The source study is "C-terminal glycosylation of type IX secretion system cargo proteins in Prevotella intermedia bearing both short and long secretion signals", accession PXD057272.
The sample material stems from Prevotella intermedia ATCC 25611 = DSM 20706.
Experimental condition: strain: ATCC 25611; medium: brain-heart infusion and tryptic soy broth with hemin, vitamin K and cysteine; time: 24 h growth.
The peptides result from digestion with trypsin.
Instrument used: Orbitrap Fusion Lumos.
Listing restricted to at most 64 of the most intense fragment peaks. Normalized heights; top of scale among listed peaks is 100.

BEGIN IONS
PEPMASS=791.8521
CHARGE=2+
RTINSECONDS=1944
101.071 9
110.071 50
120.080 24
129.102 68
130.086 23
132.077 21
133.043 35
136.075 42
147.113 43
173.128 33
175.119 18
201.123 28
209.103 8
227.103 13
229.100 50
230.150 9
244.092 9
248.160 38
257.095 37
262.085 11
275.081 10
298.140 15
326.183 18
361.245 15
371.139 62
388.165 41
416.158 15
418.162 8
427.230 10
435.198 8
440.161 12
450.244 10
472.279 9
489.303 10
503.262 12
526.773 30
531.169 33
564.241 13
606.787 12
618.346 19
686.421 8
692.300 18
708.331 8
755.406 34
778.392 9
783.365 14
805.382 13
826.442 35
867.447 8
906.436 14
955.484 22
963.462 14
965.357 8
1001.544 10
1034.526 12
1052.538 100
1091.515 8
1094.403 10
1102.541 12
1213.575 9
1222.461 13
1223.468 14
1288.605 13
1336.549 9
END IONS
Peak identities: 101.071 (imm Q), 110.071 (imm H), 129.102 (y1-H2O), 130.086 (y1-NH3), 133.043 (imm C(cam)), 147.113 (y1), 209.103 (internal AH), 227.103 (internal PE), 229.100 (a2), 230.150 (y2-H2O), 248.160 (y2), 257.095 (b2), 275.081 (internal NC(cam)), 298.140 (internal PEA), 361.245 (y3), 371.139 (b3), 388.165 (internal INC(cam)), 435.198 (internal PEAH), 472.279 (y4-NH3), 489.303 (y4), 526.773 (y9^2+), 531.169 (b4), 564.241 (internal PEAHE), 606.787 (y10^2+), 618.346 (y5), 692.300 (internal PEAHEQ), 755.406 (y6), 826.442 (y7), 955.484 (y8), 965.357 (b8), 1034.526 (y9-H2O), 1052.538 (y9), 1094.403 (b9), 1222.461 (b10), 1223.468 (b10 M+1)
Candidate peptides:
* C(pyrocam)INC(cam)PEAHEQLTK: 75%
* none of these: 25%
Measured neutral mass: 1581.690 Da